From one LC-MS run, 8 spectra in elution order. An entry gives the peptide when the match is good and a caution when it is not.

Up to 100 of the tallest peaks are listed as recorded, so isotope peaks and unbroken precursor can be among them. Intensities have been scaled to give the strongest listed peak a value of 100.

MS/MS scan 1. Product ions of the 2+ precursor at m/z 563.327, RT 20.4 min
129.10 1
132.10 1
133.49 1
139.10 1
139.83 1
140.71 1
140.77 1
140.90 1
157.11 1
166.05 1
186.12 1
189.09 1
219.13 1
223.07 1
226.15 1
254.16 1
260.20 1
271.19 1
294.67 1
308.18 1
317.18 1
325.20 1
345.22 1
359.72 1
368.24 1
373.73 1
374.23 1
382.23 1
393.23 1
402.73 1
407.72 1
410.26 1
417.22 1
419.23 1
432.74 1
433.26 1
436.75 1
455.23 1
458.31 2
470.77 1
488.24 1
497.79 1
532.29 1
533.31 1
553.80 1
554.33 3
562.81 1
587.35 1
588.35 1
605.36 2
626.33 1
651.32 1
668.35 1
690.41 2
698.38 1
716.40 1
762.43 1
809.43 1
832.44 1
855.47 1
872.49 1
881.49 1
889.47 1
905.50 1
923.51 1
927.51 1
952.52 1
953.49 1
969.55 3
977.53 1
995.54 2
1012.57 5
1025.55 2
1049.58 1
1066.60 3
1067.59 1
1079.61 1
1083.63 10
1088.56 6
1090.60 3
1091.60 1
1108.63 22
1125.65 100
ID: RPREEVRAL (high)
Formula: C47H84N18O14
Explained intensity: 64%
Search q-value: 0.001
Precursor neutral mass: 1124.639 Da
Explained peaks:
132.10  y1
254.16  b2
393.23  b3-NH3
410.26  b3
436.75  y7^2
458.31  y4
497.79  b8^2
554.33  prec-H2O^2
587.35  y5
588.35  y5 iso1
651.32  b5-NH3
668.35  b5
698.38  y6-H2O
716.40  y6
855.47  y7-NH3
872.49  y7
905.50  b7-H2O
923.51  b7
952.52  y8-NH3
969.55  y8
977.53  b8-NH3
1125.65  prec

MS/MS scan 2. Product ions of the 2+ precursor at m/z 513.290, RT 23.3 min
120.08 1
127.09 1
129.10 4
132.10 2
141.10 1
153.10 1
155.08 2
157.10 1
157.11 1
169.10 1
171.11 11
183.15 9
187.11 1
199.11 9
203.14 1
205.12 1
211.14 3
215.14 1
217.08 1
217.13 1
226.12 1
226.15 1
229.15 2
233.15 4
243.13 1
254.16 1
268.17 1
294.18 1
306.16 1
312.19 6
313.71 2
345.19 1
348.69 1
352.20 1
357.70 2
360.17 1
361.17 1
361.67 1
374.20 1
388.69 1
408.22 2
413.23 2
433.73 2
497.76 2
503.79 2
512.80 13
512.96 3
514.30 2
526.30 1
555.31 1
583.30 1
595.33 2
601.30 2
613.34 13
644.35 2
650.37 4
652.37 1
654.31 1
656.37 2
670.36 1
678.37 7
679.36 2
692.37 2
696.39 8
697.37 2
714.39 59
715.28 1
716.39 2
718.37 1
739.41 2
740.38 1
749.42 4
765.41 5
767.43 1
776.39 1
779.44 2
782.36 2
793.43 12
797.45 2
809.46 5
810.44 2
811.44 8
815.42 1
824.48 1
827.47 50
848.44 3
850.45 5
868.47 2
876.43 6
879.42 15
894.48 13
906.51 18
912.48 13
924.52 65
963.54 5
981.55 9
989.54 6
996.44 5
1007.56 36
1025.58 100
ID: TPITSRHTL (very high)
Formula: C44H76N14O14
Explained intensity: 64%
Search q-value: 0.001
Precursor neutral mass: 1024.565 Da
Explained peaks:
132.10  y1
171.11  a2
183.15  int. PI-CO
199.11  b2
211.14  int. PI
215.14  y2-H2O
233.15  y2
294.18  b3-H2O
312.19  b3
345.19  int. TSR
348.69  y6-H2O^2
352.20  y3-H2O
357.70  y6^2
413.23  b4
526.30  y4
595.33  y5-H2O
613.34  y5
656.37  b6
696.39  y6-H2O
714.39  y6
776.39  b7-NH3
793.43  b7
809.46  y7-H2O
810.44  y7-NH3
827.47  y7
894.48  b8
906.51  y8-H2O
924.52  y8
1025.58  prec

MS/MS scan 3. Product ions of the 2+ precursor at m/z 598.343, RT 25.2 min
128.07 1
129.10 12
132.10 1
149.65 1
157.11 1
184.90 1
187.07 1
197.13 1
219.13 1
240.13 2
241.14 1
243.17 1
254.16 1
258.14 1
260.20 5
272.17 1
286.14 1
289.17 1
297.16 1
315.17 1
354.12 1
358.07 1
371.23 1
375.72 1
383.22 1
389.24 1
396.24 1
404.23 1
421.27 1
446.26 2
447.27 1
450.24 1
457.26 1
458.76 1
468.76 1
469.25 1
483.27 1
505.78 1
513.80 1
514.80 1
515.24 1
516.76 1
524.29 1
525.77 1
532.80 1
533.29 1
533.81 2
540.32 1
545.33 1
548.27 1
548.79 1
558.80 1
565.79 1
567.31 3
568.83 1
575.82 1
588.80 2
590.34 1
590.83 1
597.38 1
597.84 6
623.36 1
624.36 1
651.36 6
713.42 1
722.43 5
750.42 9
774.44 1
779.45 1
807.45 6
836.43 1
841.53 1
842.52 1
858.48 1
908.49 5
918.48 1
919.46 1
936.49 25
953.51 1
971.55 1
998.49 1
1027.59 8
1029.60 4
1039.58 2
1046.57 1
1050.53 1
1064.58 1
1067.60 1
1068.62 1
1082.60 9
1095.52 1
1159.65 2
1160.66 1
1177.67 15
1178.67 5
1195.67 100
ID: RPAASPAVGEKL (high)
Formula: C52H90N16O16
Explained intensity: 65%
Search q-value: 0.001
Precursor neutral mass: 1194.671 Da
Explained peaks:
132.10  y1
240.13  int. PAA
241.14  int. PAA iso1
243.17  y2-NH3
254.16  b2
260.20  y2
286.14  int. VGE
297.16  int. GEK-H2O
315.17  int. GEK
371.23  y3-H2O
375.72  b8^2
389.24  y3
396.24  b4
404.23  b9^2
446.26  y4
447.27  y4 iso1
483.27  b5
524.29  b11-NH3^2
532.80  b11^2
545.33  y5
623.36  a7
651.36  b7
713.42  y7
722.43  a8
750.42  b8
779.45  a9
807.45  b9
908.49  a10
918.48  b10-H2O
919.46  b10-NH3
936.49  b10
1039.58  y11
1046.57  b11-H2O
1064.58  b11
1195.67  prec

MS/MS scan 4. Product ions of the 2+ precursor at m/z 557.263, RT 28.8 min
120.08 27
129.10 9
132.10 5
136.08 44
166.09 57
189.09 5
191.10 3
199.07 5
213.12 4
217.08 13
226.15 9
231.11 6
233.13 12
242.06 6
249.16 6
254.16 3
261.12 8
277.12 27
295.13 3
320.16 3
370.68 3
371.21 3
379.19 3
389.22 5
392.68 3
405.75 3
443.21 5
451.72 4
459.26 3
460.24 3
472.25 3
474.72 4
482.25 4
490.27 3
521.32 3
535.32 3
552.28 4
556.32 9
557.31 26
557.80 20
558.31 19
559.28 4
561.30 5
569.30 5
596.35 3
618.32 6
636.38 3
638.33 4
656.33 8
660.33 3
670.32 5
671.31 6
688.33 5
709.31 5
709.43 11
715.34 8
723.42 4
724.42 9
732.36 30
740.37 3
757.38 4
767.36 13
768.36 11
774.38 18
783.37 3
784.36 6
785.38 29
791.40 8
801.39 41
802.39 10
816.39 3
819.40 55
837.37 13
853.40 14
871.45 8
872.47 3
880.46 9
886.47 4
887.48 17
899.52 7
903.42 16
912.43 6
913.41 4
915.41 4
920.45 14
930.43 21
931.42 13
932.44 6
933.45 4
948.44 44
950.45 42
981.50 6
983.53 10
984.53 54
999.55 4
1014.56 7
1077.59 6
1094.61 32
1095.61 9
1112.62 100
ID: YPKTAGNSEF (very high)
Formula: C50H72N12O17
Explained intensity: 44%
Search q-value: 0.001
Precursor neutral mass: 1112.511 Da
Explained peaks:
136.08  imm Y
166.09  y1
189.09  int. SE-CO
199.07  int. SE-H2O
217.08  int. SE
226.15  int. PK
233.13  a2
261.12  b2
277.12  y2-H2O
295.13  y2
371.21  b3-H2O
389.22  b3
472.25  b4-H2O
474.72  b9^2
490.27  b4
561.30  b5
569.30  int. PKTAGN
618.32  b6
715.34  b7-NH3
732.36  b7
791.40  a8
801.39  b8-H2O
802.39  b8-H2O iso1
819.40  b8
853.40  y8
920.45  a9
930.43  b9-H2O
931.42  b9-NH3
932.44  y9-H2O
948.44  b9
950.45  y9

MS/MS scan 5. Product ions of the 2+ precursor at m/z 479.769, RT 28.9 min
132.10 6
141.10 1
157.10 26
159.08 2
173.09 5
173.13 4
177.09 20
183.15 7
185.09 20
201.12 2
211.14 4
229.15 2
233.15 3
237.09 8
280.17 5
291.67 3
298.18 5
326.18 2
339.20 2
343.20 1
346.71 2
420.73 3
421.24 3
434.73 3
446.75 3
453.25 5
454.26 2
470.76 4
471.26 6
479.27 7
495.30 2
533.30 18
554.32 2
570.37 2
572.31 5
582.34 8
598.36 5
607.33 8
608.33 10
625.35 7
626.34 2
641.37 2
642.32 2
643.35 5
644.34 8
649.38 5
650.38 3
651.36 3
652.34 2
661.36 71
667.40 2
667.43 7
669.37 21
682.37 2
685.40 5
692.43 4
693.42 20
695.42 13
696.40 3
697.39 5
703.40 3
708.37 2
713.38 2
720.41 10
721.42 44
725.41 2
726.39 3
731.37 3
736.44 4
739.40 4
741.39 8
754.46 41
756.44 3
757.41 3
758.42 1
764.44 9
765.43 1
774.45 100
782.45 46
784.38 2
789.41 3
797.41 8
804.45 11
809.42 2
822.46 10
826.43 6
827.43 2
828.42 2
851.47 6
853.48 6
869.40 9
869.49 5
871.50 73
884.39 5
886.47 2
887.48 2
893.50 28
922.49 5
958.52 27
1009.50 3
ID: SPLQRSLSA (very high)
Formula: C40H71N13O14
Explained intensity: 59%
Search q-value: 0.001
Precursor neutral mass: 957.523 Da
Explained peaks:
157.10  a2
159.08  y2-H2O
173.13  int. SL-CO
177.09  y2
183.15  int. PL-CO
185.09  b2
201.12  int. SL
211.14  int. PL
280.17  b3-H2O
291.67  b5^2
298.18  b3
326.18  b6-H2O^2
339.20  int. PLQ
470.76  prec-H2O^2
495.30  int. PLQR
533.30  y5
582.34  b5
641.37  a6
643.35  y6-H2O
644.34  y6-NH3
651.36  b6-H2O
652.34  b6-NH3
661.36  y6
669.37  b6
754.46  a7
756.44  y7-H2O
757.41  y7-NH3
758.42  y7-NH3 iso1
764.44  b7-H2O
765.43  b7-NH3
774.45  y7
782.45  b7
851.47  b8-H2O
853.48  y8-H2O
869.49  b8
871.50  y8

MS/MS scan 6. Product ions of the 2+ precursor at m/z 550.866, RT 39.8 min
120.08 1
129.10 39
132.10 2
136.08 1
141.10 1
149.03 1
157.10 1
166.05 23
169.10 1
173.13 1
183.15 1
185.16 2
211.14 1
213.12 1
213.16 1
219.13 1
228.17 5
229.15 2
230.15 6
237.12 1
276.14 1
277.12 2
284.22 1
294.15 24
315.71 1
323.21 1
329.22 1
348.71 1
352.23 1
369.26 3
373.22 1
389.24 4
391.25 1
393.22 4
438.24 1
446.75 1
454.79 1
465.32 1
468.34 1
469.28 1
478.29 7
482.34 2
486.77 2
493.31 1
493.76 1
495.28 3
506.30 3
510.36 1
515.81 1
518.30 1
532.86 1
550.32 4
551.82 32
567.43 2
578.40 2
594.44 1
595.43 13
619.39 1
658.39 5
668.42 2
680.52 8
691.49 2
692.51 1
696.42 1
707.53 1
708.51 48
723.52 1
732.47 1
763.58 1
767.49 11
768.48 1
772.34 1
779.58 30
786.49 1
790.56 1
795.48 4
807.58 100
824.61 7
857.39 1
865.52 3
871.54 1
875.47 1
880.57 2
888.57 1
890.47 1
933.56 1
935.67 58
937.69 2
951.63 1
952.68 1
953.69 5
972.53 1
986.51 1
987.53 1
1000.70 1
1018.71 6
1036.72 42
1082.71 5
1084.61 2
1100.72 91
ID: LVRLILVKM(ox) (very high)
Formula: C51H97N13O11S
Explained intensity: 66%
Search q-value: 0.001
Precursor neutral mass: 1099.717 Da
Explained peaks:
166.05  y1
185.16  a2
213.16  b2
228.17  int. VK
230.15  y2-CH4SO
276.14  y2-H2O
277.12  y2-NH3
294.15  y2
329.22  y3-CH4SO
352.23  b3-NH3
369.26  b3
393.22  y3
465.32  b4-NH3
468.34  b8^2
482.34  b4
506.30  y4
567.43  a5
578.40  b5-NH3
595.43  b5
619.39  y5
680.52  a6
691.49  b6-NH3
708.51  b6
732.47  y6
779.58  a7
790.56  b7-NH3
807.58  b7
871.54  y7-NH3
888.57  y7
935.67  b8
1100.72  prec

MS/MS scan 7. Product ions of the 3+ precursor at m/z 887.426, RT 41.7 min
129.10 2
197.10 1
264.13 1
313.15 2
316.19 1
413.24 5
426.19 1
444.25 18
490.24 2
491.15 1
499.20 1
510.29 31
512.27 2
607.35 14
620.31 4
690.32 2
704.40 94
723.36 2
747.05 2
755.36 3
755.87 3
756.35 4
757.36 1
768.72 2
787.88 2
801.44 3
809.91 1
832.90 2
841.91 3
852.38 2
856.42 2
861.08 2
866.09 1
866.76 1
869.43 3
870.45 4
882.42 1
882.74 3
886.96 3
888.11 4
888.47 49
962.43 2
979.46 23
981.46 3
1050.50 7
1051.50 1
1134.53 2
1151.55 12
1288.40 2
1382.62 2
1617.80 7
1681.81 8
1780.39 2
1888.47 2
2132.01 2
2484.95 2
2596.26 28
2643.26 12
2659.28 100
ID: (ac)-AEDM(ox)ETKIKNYKTAPFDSRFPN (low)
Precursor neutral mass: 2659.256 Da
Explained peaks:
490.24  y8^2
620.31  y5
755.36  b12^2
866.09  prec-CH4SO^3
962.43  y8-NH3
979.46  y8
1050.50  y9
1051.50  y9 iso1
1134.53  y10-NH3
1151.55  y10
1617.80  b14-CH4SO
1681.81  b14

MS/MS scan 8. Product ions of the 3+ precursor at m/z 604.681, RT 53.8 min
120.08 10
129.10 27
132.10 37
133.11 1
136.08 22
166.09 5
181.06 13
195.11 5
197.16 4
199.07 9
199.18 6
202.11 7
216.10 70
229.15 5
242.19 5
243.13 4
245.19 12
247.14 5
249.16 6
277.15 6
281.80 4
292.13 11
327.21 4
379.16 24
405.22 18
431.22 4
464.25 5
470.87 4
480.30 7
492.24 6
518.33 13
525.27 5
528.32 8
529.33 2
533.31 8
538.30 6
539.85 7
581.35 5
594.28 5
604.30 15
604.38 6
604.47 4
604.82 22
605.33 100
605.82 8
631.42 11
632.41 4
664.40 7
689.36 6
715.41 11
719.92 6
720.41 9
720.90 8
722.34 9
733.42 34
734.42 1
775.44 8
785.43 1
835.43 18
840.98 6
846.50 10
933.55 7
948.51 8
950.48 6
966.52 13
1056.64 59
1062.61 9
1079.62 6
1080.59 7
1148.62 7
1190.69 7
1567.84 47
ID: SQYLKLLSSQKYQIL (very high)
Formula: C84H138N20O24
Explained intensity: 47%
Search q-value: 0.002
Precursor neutral mass: 1811.021 Da
Explained peaks:
132.10  y1
133.11  y1 iso1
136.08  imm Y
199.07  b2-NH3
216.10  b2
242.19  int. LK
245.19  y2
249.16  int. YL-CO
277.15  int. YL
292.13  int. QY
379.16  b3
431.22  int. SSQK
464.25  a4
492.24  b4
518.33  int. YLKL
533.31  int. QYLK
664.40  y5
715.41  b6-H2O
720.41  b12^2
733.42  b6
734.42  b6 iso1
775.44  y6-NH3
840.98  b14^2
846.50  b7
933.55  b8
948.51  y8-H2O
966.52  y8
1079.62  y9
1148.62  b10
1567.84  b13

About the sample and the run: The material is from Homo sapiens. Undigested sample; no protease applied. The spectra were recorded on Q Exactive.